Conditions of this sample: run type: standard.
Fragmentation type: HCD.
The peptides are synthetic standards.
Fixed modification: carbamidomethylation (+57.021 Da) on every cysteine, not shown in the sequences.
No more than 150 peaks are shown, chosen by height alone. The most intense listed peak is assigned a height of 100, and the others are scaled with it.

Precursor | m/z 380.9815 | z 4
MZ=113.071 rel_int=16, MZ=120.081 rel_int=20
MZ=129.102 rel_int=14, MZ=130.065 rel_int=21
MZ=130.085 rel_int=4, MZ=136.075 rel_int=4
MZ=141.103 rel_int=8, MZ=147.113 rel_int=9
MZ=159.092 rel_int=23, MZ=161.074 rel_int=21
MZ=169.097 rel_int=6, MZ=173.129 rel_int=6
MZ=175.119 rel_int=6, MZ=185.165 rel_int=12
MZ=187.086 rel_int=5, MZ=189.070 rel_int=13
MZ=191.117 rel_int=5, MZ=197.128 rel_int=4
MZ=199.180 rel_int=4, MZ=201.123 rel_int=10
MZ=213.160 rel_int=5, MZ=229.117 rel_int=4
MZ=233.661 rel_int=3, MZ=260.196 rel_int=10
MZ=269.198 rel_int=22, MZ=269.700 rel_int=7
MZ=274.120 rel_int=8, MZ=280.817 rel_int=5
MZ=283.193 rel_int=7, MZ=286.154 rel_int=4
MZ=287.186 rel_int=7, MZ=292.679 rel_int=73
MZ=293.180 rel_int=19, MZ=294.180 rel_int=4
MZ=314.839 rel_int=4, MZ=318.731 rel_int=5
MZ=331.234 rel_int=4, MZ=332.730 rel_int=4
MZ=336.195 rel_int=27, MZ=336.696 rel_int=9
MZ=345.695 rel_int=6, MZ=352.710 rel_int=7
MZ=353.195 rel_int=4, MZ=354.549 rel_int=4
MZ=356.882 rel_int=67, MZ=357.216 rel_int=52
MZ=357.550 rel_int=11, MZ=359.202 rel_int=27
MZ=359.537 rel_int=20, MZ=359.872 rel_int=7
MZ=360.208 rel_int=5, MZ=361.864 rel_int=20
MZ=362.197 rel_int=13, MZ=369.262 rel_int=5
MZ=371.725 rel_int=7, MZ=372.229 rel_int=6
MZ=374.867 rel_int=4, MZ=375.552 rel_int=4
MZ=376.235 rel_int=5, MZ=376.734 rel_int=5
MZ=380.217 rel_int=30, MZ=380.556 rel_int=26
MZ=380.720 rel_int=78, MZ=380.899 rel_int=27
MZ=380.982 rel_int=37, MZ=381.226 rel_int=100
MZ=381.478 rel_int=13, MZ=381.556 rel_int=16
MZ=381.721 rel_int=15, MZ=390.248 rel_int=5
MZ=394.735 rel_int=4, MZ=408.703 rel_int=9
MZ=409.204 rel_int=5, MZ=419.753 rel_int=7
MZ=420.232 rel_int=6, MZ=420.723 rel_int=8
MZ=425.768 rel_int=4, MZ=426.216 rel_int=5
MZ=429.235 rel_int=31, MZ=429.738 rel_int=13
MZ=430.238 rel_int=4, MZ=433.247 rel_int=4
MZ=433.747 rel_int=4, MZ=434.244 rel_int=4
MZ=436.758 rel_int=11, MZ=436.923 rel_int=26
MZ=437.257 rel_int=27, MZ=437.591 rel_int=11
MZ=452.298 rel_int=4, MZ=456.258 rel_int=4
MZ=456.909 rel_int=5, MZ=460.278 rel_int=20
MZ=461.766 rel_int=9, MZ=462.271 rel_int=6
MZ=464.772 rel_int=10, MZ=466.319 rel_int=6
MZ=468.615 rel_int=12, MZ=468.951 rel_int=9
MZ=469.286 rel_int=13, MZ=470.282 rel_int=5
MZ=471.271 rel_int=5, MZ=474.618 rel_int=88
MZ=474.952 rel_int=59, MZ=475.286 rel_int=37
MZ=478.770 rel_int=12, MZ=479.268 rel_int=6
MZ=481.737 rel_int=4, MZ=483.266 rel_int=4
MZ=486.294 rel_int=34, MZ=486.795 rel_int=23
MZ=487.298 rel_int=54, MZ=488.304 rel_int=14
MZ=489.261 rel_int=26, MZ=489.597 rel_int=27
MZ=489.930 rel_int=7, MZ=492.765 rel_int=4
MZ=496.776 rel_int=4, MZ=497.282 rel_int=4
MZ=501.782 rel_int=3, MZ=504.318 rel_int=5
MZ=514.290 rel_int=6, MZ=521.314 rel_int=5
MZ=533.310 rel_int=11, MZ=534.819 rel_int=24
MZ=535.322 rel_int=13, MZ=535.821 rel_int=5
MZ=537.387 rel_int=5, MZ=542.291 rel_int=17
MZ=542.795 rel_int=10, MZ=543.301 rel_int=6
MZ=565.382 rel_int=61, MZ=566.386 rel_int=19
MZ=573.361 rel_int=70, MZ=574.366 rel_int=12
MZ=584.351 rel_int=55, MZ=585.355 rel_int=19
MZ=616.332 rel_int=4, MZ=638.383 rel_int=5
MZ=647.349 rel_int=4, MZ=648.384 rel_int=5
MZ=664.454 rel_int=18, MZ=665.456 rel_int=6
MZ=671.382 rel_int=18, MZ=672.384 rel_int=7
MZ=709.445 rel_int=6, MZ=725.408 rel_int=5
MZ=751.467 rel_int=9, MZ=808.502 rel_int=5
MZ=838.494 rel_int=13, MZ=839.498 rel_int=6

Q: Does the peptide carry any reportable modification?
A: No.

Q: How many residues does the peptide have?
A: Residues: 13.

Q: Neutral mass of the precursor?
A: With 1.00728 as the proton mass, (m/z − 1.00728) × 4 = 1519.897 Da.

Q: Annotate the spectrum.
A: 129.102 y1-H2O, 130.085 y1-NH3, 147.113 y1, 159.092 imm W, 185.165 a2, 197.128 int PV, 213.160 b2, 233.661 b4^2, 274.120 int WS, 283.193 b5^2, 286.154 int VW, 292.679 y5^2, 293.180 y5^2 13C, 332.730 b6^2, 336.195 y6^2, 336.696 y6^2 13C, 369.262 b3, 380.982 p^4, 390.248 y3, 420.232 y7-H2O^2, 420.723 y7-NH3^2, 425.768 b7^2, 429.235 y7^2, 429.738 y7^2 13C, 430.238 y7^2 13C2, 436.923 y11^3, 437.257 y11^3 13C, 437.591 y11^3 13C2, 452.298 int RPVV, 460.278 b8-H2O^2, 466.319 b4, 469.286 b8^2, 474.618 y12^3, 474.952 y12^3 13C, 475.286 y12^3 13C2, 478.770 y8^2, 479.268 y8^2 13C, 487.298 y4, 488.304 y4 13C, 537.387 a5, 565.382 b5, 566.386 b5 13C, 584.351 y5, 585.355 y5 13C, 664.454 b6, 665.456 b6 13C, 671.382 y6, 672.384 y6 13C

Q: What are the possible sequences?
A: VLRPVVWSPPSRK
Confidence: confident